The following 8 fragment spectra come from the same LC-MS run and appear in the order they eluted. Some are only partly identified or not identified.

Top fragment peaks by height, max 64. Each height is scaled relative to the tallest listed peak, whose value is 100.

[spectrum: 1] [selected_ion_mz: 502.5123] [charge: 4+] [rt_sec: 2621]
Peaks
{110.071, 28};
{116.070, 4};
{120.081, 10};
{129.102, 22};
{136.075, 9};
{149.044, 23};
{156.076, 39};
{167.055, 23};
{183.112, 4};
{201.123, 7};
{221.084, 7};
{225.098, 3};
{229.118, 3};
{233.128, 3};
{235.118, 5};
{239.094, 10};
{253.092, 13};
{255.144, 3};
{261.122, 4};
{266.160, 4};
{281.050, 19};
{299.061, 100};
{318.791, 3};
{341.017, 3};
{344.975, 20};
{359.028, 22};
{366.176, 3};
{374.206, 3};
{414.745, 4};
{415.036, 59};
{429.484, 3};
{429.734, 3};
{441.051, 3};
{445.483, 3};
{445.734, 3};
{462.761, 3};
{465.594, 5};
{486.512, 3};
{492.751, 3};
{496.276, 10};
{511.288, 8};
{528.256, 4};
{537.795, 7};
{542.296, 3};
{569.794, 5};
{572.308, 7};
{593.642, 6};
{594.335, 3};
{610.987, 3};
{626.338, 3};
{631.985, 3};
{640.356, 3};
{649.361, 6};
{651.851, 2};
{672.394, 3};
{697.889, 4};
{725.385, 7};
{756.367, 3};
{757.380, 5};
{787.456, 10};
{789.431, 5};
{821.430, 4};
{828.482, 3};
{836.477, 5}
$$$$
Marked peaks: 110.071 [immonium H]; 120.081 [immonium F]; 136.075 [immonium Y]; 156.076 [y1]; 201.123 [a2]; 229.118 [b2]; 255.144 [y2]; 366.176 [b3]; 414.745 [y7^2]; 445.483 [y14^4]; 445.734 [y14^4 13C]; 486.512 [prec-CH4SO^4]; 496.276 [y8^2]; 528.256 [DHKF internal]; 537.795 [y9-CH4SO^2]; 569.794 [y9^2]; 593.642 [y14^3]; 594.335 [y10-CH4SO^2]; 626.338 [y10^2]; 631.985 [y15^3]; 725.385 [y12-CH4SO^2]; 756.367 [b6]; 757.380 [y12^2]; 789.431 [y13-CH4SO^2]; 821.430 [y13^2]; 828.482 [y7]
Peptide matches:
1. LDHKFDLM[Oxidation]YAKRAFVH [near certain, 99%]

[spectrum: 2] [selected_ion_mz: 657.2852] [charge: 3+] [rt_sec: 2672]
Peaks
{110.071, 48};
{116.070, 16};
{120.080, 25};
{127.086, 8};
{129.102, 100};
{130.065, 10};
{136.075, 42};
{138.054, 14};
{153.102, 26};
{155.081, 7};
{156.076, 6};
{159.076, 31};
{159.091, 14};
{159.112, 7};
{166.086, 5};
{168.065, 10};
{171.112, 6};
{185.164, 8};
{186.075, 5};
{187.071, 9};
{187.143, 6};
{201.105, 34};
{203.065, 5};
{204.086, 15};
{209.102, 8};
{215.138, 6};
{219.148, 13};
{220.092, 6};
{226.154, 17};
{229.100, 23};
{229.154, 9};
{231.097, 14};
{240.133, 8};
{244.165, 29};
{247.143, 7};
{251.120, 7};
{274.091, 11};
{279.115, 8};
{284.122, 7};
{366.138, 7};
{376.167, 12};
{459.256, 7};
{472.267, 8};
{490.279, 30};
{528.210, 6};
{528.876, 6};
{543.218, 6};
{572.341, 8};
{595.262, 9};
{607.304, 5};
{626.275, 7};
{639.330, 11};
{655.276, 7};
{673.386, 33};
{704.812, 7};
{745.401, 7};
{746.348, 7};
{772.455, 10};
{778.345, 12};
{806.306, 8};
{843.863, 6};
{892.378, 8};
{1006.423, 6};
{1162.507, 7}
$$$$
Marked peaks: 110.071 [immonium H]; 120.080 [immonium F]; 136.075 [immonium Y]; 159.076 [a2]; 187.071 [b2]; 203.065 [y2-NH3]; 220.092 [y2]; 284.122 [b3]; 376.167 [PMF internal]; 595.262 [y15^3]; 626.275 [y5]; 655.276 [y11^2]; 704.812 [y12^2]; 746.348 [y13-CH4SO^2]; 778.345 [y13^2]; 843.863 [y14^2]; 892.378 [y7]; 1006.423 [y8]; 1162.507 [y10]
Peptide matches:
1. DAPMFVM[Oxidation]GVNHEKYDNS [near certain, 99%]

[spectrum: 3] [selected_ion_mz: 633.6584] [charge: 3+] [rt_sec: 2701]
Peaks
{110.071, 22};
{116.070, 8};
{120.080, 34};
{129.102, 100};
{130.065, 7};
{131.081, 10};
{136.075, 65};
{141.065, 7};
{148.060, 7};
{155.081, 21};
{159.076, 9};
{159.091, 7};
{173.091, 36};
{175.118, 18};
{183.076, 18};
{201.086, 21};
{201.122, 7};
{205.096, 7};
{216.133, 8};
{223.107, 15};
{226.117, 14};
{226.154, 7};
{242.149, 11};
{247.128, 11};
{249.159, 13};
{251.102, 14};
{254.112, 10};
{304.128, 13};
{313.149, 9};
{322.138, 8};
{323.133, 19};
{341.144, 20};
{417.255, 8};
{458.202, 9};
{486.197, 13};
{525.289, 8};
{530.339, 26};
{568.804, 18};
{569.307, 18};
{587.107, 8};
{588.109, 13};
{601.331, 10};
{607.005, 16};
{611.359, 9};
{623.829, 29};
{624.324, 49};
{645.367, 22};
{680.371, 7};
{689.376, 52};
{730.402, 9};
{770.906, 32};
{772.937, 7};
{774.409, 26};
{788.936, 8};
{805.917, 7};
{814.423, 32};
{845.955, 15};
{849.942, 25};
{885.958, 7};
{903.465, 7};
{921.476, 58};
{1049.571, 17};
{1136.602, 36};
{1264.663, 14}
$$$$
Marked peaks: 120.080 [immonium F]; 131.081 [AS-CO internal]; 136.075 [immonium Y]; 141.065 [AS-H2O internal]; 159.076 [AS internal]; 173.091 [a2]; 175.118 [y1]; 183.076 [b2-H2O]; 201.086 [b2]; 216.133 [SK internal]; 223.107 [SY-CO internal]; 242.149 [IQ internal]; 251.102 [SY internal]; 254.112 [b3-H2O]; 304.128 [ASY-H2O internal]; 322.138 [ASY internal]; 341.144 [b4-H2O]; 417.255 [y3]; 525.289 [y8^2]; 530.339 [y4]; 568.804 [y9^2]; 569.307 [y9^2 13C]; 623.829 [y10-H2O^2]; 624.324 [y10-NH3^2]; 645.367 [y5]; 680.371 [y11-H2O^2]; 689.376 [y11^2]; 770.906 [y12^2]; 774.409 [y6]; 805.917 [y13-NH3^2]; 814.423 [y13^2]; 849.942 [y14^2]; 903.465 [y7-H2O]; 921.476 [y7]; 1049.571 [y8]; 1136.602 [y9]; 1264.663 [y10]
Peptide matches:
1. EAASYIQSKFEDLNKR [near certain, 99%]

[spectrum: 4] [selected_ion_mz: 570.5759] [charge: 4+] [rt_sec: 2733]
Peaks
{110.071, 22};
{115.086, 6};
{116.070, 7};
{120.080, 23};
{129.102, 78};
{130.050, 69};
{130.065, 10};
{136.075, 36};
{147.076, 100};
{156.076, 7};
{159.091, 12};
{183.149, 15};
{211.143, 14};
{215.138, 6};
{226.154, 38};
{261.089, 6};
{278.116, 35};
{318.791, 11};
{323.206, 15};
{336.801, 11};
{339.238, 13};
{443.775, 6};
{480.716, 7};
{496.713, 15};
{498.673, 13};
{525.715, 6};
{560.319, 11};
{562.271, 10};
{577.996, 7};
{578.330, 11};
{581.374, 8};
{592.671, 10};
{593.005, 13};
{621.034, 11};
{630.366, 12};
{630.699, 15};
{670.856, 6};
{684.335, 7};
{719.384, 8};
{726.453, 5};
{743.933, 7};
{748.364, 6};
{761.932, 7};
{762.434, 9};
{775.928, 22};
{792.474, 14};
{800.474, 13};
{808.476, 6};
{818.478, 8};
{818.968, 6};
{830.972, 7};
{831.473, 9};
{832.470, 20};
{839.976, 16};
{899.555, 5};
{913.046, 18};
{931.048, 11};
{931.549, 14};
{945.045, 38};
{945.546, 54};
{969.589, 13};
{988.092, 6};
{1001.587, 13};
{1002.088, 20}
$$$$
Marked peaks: 130.050 [y1-NH3]; 147.076 [y1]; 183.149 [a2]; 211.143 [b2]; 261.089 [y2-NH3]; 278.116 [y2]; 323.206 [PKP internal]; 339.238 [b3]; 560.319 [b15^3]; 592.671 [b16^3]; 593.005 [b16^3 13C]; 630.366 [b17^3]; 630.699 [b17^3 13C]; 830.972 [b15-H2O^2]; 831.473 [b15-H2O^2 13C]; 839.976 [b15^2]; 945.045 [b17^2]; 945.546 [b17^2 13C]; 1001.587 [b18^2]; 1002.088 [b18^2 13C]
Peptide matches:
1. LPKPPKPVSKM[Oxidation]RMATPLLMQ [toss-up, 45%]
2. LPKPPKPVSKMRM[Oxidation]ATPLLMQ [toss-up, 45%]

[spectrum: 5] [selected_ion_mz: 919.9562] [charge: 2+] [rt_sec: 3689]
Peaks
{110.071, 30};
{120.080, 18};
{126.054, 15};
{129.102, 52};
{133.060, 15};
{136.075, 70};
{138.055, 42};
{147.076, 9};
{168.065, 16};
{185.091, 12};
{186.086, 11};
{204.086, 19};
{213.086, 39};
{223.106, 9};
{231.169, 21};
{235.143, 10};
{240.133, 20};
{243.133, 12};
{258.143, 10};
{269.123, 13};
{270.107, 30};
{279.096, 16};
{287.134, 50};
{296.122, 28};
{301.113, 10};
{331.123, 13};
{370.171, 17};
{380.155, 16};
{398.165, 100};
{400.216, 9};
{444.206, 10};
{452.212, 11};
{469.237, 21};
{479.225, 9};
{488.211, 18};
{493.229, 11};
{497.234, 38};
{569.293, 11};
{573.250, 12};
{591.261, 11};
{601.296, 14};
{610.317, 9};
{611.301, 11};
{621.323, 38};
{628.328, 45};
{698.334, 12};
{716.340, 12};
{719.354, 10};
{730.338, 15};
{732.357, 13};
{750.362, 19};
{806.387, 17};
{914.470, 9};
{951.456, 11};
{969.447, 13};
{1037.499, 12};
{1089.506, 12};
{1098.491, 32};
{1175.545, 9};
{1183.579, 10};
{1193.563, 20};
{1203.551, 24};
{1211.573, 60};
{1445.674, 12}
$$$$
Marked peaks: 136.075 [immonium Y]; 147.076 [a2]; 231.169 [y2]; 270.107 [PDG internal]; 301.113 [DGQ internal]; 331.123 [b4-H2O]; 398.165 [PDGQ internal]; 444.206 [b5-H2O]; 493.229 [SYEL internal]; 497.234 [PDGQV internal]; 573.250 [b6-H2O]; 591.261 [b6]; 610.317 [y6-H2O]; 611.301 [y6-NH3]; 628.328 [y6]; 719.354 [b7]; 806.387 [b8]; 969.447 [b9]; 1098.491 [b10]; 1183.579 [a11]; 1193.563 [b11-H2O]; 1211.573 [b11]
Peptide matches:
1. SSSSLEKSYELPDGQVI [very likely, 90%]

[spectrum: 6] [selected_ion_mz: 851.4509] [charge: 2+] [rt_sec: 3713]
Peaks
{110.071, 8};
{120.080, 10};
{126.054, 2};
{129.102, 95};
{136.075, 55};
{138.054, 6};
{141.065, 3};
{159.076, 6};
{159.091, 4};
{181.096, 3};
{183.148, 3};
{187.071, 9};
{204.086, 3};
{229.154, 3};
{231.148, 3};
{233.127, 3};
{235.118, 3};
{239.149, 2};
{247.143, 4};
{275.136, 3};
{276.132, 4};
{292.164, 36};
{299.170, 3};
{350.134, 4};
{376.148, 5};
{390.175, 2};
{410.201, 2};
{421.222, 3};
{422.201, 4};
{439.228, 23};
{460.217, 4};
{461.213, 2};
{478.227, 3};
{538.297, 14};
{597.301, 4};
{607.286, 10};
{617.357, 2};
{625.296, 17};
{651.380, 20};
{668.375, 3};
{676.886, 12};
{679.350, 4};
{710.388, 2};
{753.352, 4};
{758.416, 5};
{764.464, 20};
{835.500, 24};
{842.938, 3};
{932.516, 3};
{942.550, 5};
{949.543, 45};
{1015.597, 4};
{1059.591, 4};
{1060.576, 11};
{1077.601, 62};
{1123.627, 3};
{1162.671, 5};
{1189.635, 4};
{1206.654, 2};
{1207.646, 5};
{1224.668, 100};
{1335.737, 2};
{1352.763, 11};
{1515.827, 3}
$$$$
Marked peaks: 120.080 [immonium F]; 136.075 [immonium Y]; 159.076 [a2]; 187.071 [b2]; 276.132 [FQ internal]; 292.164 [YK internal]; 299.170 [NAL internal]; 350.134 [b3]; 390.175 [FQN internal]; 421.222 [y3-H2O]; 422.201 [y3-NH3]; 439.228 [y3]; 460.217 [b4-H2O]; 461.213 [FQNA internal]; 478.227 [b4]; 538.297 [y4]; 597.301 [a5]; 607.286 [b5-H2O]; 625.296 [b5]; 651.380 [y5]; 668.375 [y11-NH3^2]; 676.886 [y11^2]; 710.388 [b12^2]; 753.352 [b6]; 758.416 [y12^2]; 764.464 [y6]; 835.500 [y7]; 842.938 [prec-NH3^2]; 932.516 [y8-NH3]; 949.543 [y8]; 1059.591 [y9-H2O]; 1060.576 [y9-NH3]; 1077.601 [y9]; 1206.654 [y10-H2O]; 1207.646 [y10-NH3]; 1224.668 [y10]; 1335.737 [y11-NH3]; 1352.763 [y11]; 1515.827 [y12]
Peptide matches:
1. GEYKFQNALLVRYT [near certain, 99%]

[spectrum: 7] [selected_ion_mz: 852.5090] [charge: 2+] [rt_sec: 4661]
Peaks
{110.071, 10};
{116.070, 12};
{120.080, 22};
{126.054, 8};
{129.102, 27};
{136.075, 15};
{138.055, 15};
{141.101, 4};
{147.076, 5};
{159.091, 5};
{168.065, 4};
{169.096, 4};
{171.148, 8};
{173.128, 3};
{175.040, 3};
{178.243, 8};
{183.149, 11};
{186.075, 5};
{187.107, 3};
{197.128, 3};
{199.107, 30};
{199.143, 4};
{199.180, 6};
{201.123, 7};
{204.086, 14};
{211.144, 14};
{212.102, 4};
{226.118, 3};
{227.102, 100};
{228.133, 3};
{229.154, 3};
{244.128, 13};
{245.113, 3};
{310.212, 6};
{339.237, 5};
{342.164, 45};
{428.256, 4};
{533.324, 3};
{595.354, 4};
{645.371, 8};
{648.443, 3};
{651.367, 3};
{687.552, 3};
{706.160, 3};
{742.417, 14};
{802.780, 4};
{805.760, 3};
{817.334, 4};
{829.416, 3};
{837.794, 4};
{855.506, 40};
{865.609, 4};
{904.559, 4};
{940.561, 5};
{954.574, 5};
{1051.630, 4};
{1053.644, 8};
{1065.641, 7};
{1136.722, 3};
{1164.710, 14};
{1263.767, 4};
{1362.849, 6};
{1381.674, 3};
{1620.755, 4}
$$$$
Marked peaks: 116.070 [y1]; 120.080 [immonium F]; 171.148 [a2]; 199.143 [b2]; 227.102 [y2-H2O]; 245.113 [y2]; 310.212 [VPL internal]; 339.237 [PLK internal]; 342.164 [y3]; 595.354 [PLKGQA internal]; 651.367 [y6]; 940.561 [b9]; 1053.644 [b10]; 1263.767 [b12]; 1362.849 [b13]
Peptide matches:
1. VVPLKGQAFLPLVPEP [very likely, 90%]

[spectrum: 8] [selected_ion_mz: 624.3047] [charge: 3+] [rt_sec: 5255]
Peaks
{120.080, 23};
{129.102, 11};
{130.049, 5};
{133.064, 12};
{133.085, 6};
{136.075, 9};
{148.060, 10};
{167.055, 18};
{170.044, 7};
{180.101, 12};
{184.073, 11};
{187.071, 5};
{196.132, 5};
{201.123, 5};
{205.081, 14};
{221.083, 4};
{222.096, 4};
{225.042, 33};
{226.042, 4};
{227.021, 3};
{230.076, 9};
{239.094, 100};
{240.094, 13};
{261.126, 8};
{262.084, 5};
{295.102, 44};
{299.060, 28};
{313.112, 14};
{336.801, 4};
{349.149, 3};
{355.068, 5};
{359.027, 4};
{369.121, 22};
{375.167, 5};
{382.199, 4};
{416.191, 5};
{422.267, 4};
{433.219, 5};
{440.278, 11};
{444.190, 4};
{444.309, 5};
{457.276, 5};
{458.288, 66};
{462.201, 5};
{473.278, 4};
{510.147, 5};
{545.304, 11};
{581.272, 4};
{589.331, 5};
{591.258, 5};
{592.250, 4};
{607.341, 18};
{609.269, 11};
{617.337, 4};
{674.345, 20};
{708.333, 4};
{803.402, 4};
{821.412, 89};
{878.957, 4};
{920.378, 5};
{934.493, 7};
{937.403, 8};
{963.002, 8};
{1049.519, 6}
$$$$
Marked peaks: 120.080 [immonium F]; 130.049 [y1-H2O]; 148.060 [y1]; 187.071 [y2-H2O]; 205.081 [y2]; 261.126 [b2]; 349.149 [NSF internal]; 375.167 [b3]; 433.219 [FER internal]; 444.190 [b4-H2O]; 462.201 [b4]; 545.304 [y5]; 581.272 [a5]; 591.258 [b5-H2O]; 592.250 [b5-NH3]; 609.269 [b5]; 674.345 [y6]; 708.333 [b6]; 803.402 [y7-H2O]; 821.412 [y7]; 920.378 [b8-NH3]; 934.493 [y8]; 937.403 [b8]; 1049.519 [y9]
Peptide matches:
1. IM[Oxidation]NSFVNDIFERIAGE [near certain, 99%]

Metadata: Organism(s): Homo sapiens. Experimental condition: material: tumor tissue; clinical group: clear cell renal cell carcinoma; extract: HLA class II peptides (Tü39 and L243 immunoprecipitation). Keep in mind that nobody digested this sample with a protease before measuring it. Mass spectrometer LTQ Orbitrap, fragmentation HCD.